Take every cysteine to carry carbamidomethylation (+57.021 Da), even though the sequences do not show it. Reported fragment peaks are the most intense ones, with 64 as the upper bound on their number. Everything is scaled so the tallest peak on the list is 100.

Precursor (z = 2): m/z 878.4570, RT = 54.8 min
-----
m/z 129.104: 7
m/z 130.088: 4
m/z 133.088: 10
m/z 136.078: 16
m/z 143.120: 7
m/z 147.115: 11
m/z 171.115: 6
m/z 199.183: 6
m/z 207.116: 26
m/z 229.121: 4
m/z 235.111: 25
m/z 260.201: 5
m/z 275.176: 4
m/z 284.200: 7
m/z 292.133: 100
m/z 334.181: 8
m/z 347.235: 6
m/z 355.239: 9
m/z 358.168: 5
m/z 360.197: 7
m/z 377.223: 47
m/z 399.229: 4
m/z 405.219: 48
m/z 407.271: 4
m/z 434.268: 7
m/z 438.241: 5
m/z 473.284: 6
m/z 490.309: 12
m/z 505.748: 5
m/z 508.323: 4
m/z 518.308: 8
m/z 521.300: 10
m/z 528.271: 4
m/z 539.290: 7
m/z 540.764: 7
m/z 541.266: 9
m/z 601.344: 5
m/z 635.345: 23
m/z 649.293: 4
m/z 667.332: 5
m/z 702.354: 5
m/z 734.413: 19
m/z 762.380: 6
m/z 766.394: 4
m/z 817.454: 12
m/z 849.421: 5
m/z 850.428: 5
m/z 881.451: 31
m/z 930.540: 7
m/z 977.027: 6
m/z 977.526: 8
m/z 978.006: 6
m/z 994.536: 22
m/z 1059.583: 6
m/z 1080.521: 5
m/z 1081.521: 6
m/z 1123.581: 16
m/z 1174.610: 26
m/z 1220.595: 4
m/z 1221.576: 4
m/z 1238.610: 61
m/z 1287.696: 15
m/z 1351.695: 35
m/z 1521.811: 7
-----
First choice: AYGLIDEIM(+15.99)VNSSSLK
Confidence: 99%
Other possibilities: none
Modifications: oxidation on M9
Precursor mass error: +13.3 ppm
Share of listed intensity explained: 82%
Cleavages seen: 14 of 15
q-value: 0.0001
From protein: ATP-dependent Clp protease proteolytic subunit (clpP, A0A2R7ZYR3)
Measured neutral mass: 1754.899 Da
Stretches of unproven order: A1-Y2
Identified fragments:
* 129.104 = y1-H2O
* 130.088 = y1-NH3
* 136.078 = Imm-Y
* 143.120 = int(GL-CO)
* 147.115 = y1
* 171.115 = int(GL)
* 207.116 = a2
* 229.121 = int(ID)
* 235.111 = b2
* 260.201 = y2
* 284.200 = int(GLI)
* 292.133 = b3
* 334.181 = int(YGL)
* 347.235 = y3
* 358.168 = int(IDE)
* 377.223 = a4
* 399.229 = int(GLID)
* 405.219 = b4
* 434.268 = y4
* 490.309 = a5
* 518.308 = b5
* 521.300 = y5
* 635.345 = y6
* 734.413 = y7
* 762.380 = b7
* 817.454 = y8-CH4SO
* 881.451 = y8
* 930.540 = y9-CH4SO
* 994.536 = y9
* 1059.583 = y10-CH4SO
* 1123.581 = y10
* 1174.610 = y11-CH4SO
* 1220.595 = y11-H2O
* 1221.576 = y11-NH3
* 1238.610 = y11
* 1287.696 = y12-CH4SO
* 1351.695 = y12
* 1521.811 = y14
Probable second peptide in the scan: NSHTINVENALADSNSIFYTYQK (3+), giving y2 275.176, y3 438.241, y4 539.290, y5 702.354, b7 766.394, y6 849.421, b10 1080.521

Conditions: Sample details: material: bacterial cells; medium: meat simulation medium; time: exponential growth phase. Proteolysis was carried out with trypsin. The measurements used Q Exactive HF-X as the mass spectrometer and HCD for fragmentation.